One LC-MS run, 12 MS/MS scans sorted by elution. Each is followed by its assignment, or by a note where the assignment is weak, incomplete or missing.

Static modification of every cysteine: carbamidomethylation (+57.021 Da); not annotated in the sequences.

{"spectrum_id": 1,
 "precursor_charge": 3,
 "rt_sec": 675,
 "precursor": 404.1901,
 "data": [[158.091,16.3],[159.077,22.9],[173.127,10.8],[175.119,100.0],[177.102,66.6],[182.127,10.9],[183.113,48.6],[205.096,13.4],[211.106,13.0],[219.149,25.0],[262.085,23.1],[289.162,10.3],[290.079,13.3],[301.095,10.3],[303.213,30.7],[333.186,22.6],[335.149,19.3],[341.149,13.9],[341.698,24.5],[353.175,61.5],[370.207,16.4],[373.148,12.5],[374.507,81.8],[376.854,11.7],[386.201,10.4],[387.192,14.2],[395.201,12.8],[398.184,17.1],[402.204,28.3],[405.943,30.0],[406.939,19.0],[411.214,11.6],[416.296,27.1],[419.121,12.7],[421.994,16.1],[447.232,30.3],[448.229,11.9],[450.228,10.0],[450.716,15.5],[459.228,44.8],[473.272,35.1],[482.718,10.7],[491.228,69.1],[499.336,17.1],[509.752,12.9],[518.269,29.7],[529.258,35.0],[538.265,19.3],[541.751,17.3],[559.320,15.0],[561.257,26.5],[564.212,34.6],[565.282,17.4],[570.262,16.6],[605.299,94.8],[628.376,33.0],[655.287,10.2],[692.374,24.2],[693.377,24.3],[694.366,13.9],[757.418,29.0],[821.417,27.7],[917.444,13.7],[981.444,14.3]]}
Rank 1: AGTCEEM[Oxidation]IKR (0.99)
Annotation:
- 175.119: y1+
- 303.213: y2+
- 416.296: y3+
- 692.374: y5+
- 821.417: y6+
- 411.214: y6++
- 981.444: y7+
- 491.228: y7++
- 541.751: y8++
- 570.262: y9++
- 158.091: y1-NH3+
- 499.336: y4-CH4SO+
- 628.376: y5-CH4SO+
- 757.418: y6-CH4SO+
- 402.204: y6-H2O++
- 917.444: y7-CH4SO+
- 459.228: y7-CH4SO++
- 482.718: y7-NH3++
- 509.752: y8-CH4SO++
- 538.265: y9-CH4SO++
- 561.257: y9-H2O++
- 398.184: precursor-H2O+++
- 419.121: internal CEE

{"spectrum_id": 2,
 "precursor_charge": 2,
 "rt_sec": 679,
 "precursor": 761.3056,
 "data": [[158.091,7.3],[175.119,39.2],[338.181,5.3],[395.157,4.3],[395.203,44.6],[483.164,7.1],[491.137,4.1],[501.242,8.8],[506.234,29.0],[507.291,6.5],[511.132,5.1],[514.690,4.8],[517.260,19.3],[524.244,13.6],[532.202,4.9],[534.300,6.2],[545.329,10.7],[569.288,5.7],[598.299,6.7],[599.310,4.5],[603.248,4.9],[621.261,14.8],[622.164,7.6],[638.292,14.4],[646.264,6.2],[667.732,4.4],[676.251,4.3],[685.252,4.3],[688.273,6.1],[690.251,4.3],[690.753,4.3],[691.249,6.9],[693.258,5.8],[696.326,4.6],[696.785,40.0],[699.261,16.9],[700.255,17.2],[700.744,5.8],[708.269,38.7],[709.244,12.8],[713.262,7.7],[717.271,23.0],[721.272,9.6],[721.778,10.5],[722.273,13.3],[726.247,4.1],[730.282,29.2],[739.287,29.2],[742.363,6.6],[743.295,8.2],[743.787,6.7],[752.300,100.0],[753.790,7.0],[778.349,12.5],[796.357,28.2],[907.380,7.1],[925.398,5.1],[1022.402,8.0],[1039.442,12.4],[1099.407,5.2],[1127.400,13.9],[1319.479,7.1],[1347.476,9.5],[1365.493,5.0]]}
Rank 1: unknown

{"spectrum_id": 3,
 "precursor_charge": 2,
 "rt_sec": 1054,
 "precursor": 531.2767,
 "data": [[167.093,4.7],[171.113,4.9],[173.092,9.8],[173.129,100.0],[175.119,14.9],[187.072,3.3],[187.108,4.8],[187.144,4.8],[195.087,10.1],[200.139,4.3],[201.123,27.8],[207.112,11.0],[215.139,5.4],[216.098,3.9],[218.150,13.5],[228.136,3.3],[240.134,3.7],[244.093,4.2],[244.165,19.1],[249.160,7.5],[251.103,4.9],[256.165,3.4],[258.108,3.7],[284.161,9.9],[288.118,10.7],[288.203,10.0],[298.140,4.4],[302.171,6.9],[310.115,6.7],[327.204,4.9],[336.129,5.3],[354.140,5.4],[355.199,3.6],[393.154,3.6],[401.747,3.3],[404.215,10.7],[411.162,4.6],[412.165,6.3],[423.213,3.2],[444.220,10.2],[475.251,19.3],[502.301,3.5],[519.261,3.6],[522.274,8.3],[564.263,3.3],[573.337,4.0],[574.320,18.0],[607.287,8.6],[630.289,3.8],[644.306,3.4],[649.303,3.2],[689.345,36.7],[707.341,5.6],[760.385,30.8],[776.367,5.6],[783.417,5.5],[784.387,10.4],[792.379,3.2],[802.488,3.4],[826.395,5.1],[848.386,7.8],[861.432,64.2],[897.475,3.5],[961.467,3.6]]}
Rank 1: SLTADVAGEAK (0.99)
Annotation:
- 218.150: y2+
- 404.215: y4+
- 475.251: y5+
- 574.320: y6+
- 689.345: y7+
- 760.385: y8+
- 861.432: y9+
- 201.123: b2+
- 302.171: b3+
- 200.139: y2-H2O+
- 284.161: b3-H2O+
- 355.199: b4-H2O+
- 826.395: b9-H2O+
- 173.129: a2+
- 522.274: precursor-H2O++
- 171.113: internal VA
- 173.092: internal TA
- 187.072: internal AD
- 187.144: internal LT-CO
- 215.139: internal LT
- 228.136: internal VAG
- 258.108: internal AGE
- 288.118: internal TAD

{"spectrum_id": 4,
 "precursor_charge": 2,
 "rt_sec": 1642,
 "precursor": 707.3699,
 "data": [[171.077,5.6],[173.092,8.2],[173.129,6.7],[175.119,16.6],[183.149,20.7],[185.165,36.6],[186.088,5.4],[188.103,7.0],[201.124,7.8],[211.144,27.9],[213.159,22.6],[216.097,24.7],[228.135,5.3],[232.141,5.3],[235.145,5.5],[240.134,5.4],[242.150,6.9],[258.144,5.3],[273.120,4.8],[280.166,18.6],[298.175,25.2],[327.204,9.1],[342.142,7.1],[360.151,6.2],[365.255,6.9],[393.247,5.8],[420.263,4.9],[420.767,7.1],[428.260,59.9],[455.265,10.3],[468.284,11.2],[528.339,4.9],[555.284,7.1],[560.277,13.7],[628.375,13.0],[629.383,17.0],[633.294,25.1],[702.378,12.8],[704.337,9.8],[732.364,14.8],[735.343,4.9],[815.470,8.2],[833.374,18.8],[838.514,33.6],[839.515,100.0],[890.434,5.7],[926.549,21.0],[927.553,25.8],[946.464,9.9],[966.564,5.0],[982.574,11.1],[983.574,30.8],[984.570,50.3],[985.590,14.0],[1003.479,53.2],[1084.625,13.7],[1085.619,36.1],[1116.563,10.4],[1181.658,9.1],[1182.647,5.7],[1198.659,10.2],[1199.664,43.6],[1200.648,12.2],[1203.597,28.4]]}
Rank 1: [Delta:H(2)C(2)]-LASIGLENTEANR (0.80); else none of these (0.20)
Annotation:
- 175.119: y1+
- 704.337: y6+
- 833.374: y7+
- 946.464: y8+
- 1003.479: y9+
- 1116.563: y10+
- 1203.597: y11+
- 211.144: b2+
- 298.175: b3+
- 468.284: b5+
- 280.166: b3-H2O+
- 393.247: b4-H2O+
- 183.149: a2+
- 240.134: internal SIG-H2O
- 258.144: internal SIG

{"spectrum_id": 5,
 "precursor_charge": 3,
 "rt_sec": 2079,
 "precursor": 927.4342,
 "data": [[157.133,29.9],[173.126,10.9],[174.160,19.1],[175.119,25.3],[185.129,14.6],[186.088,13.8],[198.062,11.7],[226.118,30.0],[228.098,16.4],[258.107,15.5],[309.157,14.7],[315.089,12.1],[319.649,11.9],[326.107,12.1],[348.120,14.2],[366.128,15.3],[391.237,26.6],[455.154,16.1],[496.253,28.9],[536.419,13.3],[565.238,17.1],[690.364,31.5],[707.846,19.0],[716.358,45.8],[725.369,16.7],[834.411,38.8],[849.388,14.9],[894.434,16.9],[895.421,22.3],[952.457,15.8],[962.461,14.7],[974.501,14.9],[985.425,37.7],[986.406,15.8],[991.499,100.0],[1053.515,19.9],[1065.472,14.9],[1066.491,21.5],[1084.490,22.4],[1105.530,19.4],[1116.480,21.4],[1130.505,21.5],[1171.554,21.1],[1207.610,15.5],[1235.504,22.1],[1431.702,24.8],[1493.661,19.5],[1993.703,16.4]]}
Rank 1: ALEEQYGGEEELPQTNPGFNNAPFK isolated at M+1 (0.90)
Annotation:
- 391.237: y3+
- 690.364: y6+
- 894.434: y8+
- 991.499: y9+
- 496.253: y9++
- 1105.530: y10+
- 1431.702: y13+
- 716.358: y13++
- 185.129: b2+
- 1235.504: b11+
- 707.846: y13-NH3++
- 157.133: a2+

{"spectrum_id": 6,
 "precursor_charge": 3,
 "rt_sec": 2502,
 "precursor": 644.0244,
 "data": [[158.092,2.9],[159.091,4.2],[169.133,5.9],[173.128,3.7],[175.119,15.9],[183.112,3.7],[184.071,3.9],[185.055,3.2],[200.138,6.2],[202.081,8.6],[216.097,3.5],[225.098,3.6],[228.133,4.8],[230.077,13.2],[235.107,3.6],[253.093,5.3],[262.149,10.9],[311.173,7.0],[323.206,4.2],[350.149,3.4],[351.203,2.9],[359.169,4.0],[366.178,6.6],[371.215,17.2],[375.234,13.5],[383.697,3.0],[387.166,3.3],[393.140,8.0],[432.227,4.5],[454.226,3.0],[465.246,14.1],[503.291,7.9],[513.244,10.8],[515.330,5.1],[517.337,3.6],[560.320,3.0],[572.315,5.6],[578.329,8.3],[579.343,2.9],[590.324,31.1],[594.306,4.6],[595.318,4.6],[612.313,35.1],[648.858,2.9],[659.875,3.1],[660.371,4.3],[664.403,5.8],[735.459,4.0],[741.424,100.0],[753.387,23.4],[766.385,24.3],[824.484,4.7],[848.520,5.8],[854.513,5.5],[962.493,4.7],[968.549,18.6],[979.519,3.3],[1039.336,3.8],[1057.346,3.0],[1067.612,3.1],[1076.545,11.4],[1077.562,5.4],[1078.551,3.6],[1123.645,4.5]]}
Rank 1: N[Deamidated]HLFVPGPVNIPEQVLR (0.99)
Annotation:
- 175.119: y1+
- 515.330: y4+
- 741.424: y6+
- 371.215: y6++
- 854.513: y7+
- 968.549: y8+
- 1067.612: y9+
- 659.875: y12++
- 253.093: b2+
- 366.178: b3+
- 513.244: b4+
- 612.313: b5+
- 766.385: b7+
- 383.697: b7++
- 432.227: b8++
- 1076.545: b10+
- 595.318: b11++
- 158.092: y1-NH3+
- 594.306: b5-H2O+
- 225.098: a2+
- 200.138: internal NI-CO
- 228.133: internal NI
- 311.173: internal PVN
- 351.203: internal VPGP
- 454.226: internal NIPE
- 465.246: internal PGPVN
- 578.329: internal PGPVNI
- 660.371: y12++ isotope

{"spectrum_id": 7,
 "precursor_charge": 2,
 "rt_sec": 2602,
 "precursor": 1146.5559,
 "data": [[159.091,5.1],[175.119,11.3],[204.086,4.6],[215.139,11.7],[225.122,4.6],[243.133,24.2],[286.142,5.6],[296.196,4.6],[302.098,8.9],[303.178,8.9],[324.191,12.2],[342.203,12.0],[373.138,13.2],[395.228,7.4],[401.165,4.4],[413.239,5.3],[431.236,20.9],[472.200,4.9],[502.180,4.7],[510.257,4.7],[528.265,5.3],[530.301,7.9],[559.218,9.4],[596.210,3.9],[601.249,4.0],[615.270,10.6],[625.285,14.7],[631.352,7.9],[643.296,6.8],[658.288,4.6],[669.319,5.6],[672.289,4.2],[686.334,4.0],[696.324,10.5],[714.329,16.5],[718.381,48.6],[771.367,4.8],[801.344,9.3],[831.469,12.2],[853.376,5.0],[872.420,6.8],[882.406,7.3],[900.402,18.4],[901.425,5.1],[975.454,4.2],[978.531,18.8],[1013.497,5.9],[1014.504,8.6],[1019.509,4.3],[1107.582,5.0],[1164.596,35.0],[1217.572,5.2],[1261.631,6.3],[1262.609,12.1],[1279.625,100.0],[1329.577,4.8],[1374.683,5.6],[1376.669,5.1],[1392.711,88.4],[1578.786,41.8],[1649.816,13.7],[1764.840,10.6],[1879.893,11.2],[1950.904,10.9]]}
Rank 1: ELVADDAWLN[Deamidated]GEFISTVQQR (0.99)
Annotation:
- 175.119: y1+
- 303.178: y2+
- 431.236: y3+
- 530.301: y4+
- 631.352: y5+
- 718.381: y6+
- 831.469: y7+
- 978.531: y8+
- 1107.582: y9+
- 1164.596: y10+
- 1279.625: y11+
- 1392.711: y12+
- 1578.786: y13+
- 1649.816: y14+
- 1764.840: y15+
- 1879.893: y16+
- 1950.904: y17+
- 243.133: b2+
- 342.203: b3+
- 413.239: b4+
- 528.265: b5+
- 643.296: b6+
- 714.329: b7+
- 900.402: b8+
- 1013.497: b9+
- 1261.631: y11-H2O+
- 1262.609: y11-NH3+
- 1374.683: y12-H2O+
- 225.122: b2-H2O+
- 324.191: b3-H2O+
- 395.228: b4-H2O+
- 510.257: b5-H2O+
- 625.285: b6-H2O+
- 696.324: b7-H2O+
- 882.406: b8-H2O+
- 215.139: a2+
- 686.334: a7+
- 302.098: internal ADD
- 373.138: internal ADDA
- 401.165: internal VADD
- 159.091: immonium W

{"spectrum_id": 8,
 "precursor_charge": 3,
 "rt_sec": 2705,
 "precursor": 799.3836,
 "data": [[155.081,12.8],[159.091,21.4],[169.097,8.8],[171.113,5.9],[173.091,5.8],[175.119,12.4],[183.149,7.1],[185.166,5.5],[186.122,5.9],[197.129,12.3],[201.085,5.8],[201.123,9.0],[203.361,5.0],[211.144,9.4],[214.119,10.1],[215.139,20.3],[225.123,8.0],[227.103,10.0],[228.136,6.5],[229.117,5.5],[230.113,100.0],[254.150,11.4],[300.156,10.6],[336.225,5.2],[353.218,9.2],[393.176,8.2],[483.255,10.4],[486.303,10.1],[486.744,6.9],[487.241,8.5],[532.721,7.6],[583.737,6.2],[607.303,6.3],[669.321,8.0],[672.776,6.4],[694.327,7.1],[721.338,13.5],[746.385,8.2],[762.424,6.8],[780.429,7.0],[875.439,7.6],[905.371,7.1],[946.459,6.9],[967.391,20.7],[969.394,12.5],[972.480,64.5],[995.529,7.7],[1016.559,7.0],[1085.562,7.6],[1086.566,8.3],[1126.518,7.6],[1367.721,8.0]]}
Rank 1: FLQM[Oxidation]SDDNPFVIPEMEPTLR isolated at M+1 (0.90)
Annotation:
- 175.119: y1+
- 486.303: y4+
- 746.385: y6+
- 972.480: y8+
- 486.744: y8++
- 1085.562: y9+
- 967.391: b8+
- 186.122: y3-H2O++
- 1086.566: y9+ isotope

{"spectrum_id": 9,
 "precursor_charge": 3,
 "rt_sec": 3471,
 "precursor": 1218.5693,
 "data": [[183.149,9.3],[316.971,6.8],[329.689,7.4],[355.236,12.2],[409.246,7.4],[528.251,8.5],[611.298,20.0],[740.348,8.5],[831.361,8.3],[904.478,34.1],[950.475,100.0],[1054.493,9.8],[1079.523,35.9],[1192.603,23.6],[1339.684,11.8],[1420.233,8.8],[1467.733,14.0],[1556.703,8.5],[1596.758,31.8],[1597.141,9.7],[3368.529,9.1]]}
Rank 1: QLLAN[Deamidated]GYSDVSEESTFTNVEQFLEPLELCYR isolated at M+1 (0.75); else QLLANGYSDVSEESTFTN[Deamidated]VEQFLEPLELCYR isolated at M+1 (0.10); else none of these (0.15)
Annotation under the best match:
- 611.298: y4+
- 740.348: y5+
- 950.475: y7+
- 1079.523: y8+
- 1192.603: y9+
- 1339.684: y10+
- 1467.733: y11+
- 1596.758: y12+
- 1556.703: y26++
- 355.236: b3+
- 409.246: b4-NH3+

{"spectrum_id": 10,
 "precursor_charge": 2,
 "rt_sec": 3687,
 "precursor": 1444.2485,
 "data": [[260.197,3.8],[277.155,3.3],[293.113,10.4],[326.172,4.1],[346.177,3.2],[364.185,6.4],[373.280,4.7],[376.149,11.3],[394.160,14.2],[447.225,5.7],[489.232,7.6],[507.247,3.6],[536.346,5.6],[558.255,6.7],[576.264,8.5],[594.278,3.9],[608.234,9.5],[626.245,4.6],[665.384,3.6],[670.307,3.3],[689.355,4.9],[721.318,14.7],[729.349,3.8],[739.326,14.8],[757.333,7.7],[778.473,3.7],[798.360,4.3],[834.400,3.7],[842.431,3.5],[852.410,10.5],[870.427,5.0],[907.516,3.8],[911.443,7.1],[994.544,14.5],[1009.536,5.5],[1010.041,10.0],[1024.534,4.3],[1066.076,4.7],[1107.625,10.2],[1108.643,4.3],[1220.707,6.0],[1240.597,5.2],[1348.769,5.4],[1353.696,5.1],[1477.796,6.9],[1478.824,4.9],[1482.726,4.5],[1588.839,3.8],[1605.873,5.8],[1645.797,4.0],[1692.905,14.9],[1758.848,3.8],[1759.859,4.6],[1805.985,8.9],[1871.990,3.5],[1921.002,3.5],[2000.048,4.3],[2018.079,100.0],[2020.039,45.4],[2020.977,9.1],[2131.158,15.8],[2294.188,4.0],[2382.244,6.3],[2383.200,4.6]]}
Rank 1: YETLSYLPDLSQEQLLSE[Methyl]VEYLLK (0.40); else YETLSYLPDLSQEQLLSEVE[Methyl]YLLK (0.35); else none of these (0.25)
These differ only in where the modification sits.
Annotation under the best match:
- 260.197: y2+
- 373.280: y3+
- 536.346: y4+
- 665.384: y5+
- 907.516: y7+
- 994.544: y8+
- 1107.625: y9+
- 1220.707: y10+
- 1348.769: y11+
- 1477.796: y12+
- 1605.873: y13+
- 1692.905: y14+
- 1805.985: y15+
- 1921.002: y16+
- 2018.079: y17+
- 1009.536: y17++
- 2131.158: y18+
- 1066.076: y18++
- 2294.188: y19+
- 293.113: b2+
- 394.160: b3+
- 507.247: b4+
- 594.278: b5+
- 757.333: b6+
- 870.427: b7+
- 1588.839: y13-NH3+
- 2000.048: y17-H2O+
- 1353.696: y23-H2O++
- 376.149: b3-H2O+
- 489.232: b4-H2O+
- 576.264: b5-H2O+
- 739.326: b6-H2O+
- 852.410: b7-H2O+
- 729.349: a6+
- 842.431: a7+
- 277.155: internal YL
- 326.172: internal LPD
- 346.177: internal LSY-H2O
- 364.185: internal LSY
- 670.307: internal PDLSQE
- 1010.041: y17++ isotope

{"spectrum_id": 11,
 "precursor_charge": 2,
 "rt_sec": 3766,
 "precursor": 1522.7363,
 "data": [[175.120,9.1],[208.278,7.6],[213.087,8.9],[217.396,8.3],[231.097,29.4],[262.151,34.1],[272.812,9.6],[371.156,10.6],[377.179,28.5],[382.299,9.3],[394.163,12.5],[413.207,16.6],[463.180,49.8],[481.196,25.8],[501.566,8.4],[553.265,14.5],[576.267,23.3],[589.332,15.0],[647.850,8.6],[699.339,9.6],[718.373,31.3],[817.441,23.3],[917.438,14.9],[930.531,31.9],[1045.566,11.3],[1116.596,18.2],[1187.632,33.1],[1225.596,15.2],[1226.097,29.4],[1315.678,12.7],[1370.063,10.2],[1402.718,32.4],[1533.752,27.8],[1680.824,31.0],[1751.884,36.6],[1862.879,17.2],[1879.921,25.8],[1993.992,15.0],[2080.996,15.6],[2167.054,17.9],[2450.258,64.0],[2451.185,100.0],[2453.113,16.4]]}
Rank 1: TEYSIPDASSIQAFMSQAADLVELVDSR isolated at M+1 (0.90); else TEYSIPDASSIQ[Deamidated]AFMSQAADLVELVDSR (0.10)
Either deamidation, or the instrument picked a heavier isotope.
Annotation under the best match:
- 175.120: y1+
- 262.151: y2+
- 377.179: y3+
- 589.332: y5+
- 718.373: y6+
- 817.441: y7+
- 930.531: y8+
- 1045.566: y9+
- 1116.596: y10+
- 1187.632: y11+
- 1315.678: y12+
- 1402.718: y13+
- 1533.752: y14+
- 1680.824: y15+
- 1751.884: y16+
- 1879.921: y17+
- 2167.054: y20+
- 1225.596: y23++
- 231.097: b2+
- 394.163: b3+
- 481.196: b4+
- 1862.879: y17-NH3+
- 213.087: b2-H2O+
- 463.180: b4-H2O+
- 576.267: b5-H2O+
- 371.156: internal PDAS
- 413.207: internal SIPD
- 1226.097: y23++ isotope

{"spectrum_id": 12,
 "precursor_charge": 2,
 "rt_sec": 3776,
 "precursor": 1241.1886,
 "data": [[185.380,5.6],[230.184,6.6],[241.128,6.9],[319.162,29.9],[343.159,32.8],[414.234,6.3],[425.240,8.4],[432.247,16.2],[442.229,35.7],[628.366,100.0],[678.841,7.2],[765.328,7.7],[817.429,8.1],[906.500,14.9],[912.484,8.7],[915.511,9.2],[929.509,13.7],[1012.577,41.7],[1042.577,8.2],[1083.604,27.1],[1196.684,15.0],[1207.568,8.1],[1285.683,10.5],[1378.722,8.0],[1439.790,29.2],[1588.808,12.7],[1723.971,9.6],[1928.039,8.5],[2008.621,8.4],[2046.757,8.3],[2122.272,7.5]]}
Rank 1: DLNVIGFGLIGWLAPSSIPVIN[Deamidated]GK (0.85); else none of these (0.15)
Annotation:
- 319.162: y3+
- 432.247: y4+
- 628.366: y6+
- 915.511: y9+
- 1012.577: y10+
- 1083.604: y11+
- 1196.684: y12+
- 1439.790: y14+
- 343.159: b3+
- 442.229: b4+
- 929.509: b9+
- 1042.577: b10+
- 1285.683: b12+
- 414.234: y4-H2O+
- 912.484: b9-NH3+
- 425.240: internal PVIN[Deamidated]

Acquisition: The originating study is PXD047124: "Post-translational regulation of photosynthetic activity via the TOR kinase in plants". Organism of origin: Nicotiana benthamiana. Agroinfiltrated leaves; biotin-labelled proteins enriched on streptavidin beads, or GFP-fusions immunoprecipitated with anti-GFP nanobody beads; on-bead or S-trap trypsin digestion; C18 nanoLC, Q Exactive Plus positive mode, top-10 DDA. Sample details: material: leaf; treatment: biotin labelling; time: 30 min; extract: streptavidin enrichment of biotinylated proteins. Proteins were proteolysed with trypsin. Ion dissociation was performed by HCD.